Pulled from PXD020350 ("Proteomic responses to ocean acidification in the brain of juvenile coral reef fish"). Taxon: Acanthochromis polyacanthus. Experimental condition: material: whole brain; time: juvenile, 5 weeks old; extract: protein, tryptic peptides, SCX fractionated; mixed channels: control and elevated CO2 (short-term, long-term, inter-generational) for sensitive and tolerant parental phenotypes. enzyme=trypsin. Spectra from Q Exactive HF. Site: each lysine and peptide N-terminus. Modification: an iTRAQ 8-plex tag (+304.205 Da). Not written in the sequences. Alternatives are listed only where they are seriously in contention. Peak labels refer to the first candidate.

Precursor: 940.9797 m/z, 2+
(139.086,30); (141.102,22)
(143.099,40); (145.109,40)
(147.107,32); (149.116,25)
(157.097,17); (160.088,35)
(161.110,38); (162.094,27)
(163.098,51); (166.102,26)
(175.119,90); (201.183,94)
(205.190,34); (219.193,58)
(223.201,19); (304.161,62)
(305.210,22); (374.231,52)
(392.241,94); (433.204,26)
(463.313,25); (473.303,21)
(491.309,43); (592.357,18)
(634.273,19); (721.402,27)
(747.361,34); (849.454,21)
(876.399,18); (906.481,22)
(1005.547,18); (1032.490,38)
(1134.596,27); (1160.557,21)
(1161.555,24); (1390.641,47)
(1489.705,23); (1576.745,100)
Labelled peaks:
y1	175.119
y2	304.161
y3	433.204
y5	634.273
y6	747.361
y7	876.399
y9	1032.490
y10	1160.557
y12	1390.641
y13	1489.705
b1	392.241
b2	491.309
b3	592.357
b4	721.402
b5	849.454
b6	906.481
b7	1005.547
b8	1134.596
b2-H2O	473.303
a2	463.313
int. GV	157.097
tag ion	305.210
y10 isotope	1161.555
Top hit: SVTEQGVELSNEER [99%]
Formula: C70[13C]7H129N22[15N]O31
Mass error: +1.0 ppm
Matched intensity: 51%
From protein: Tyrosine 3-monooxygenase/tryptophan 5-monooxygenase activation protein beta (A0A3Q1EX48)
Precursor neutral mass: 1879.945 Da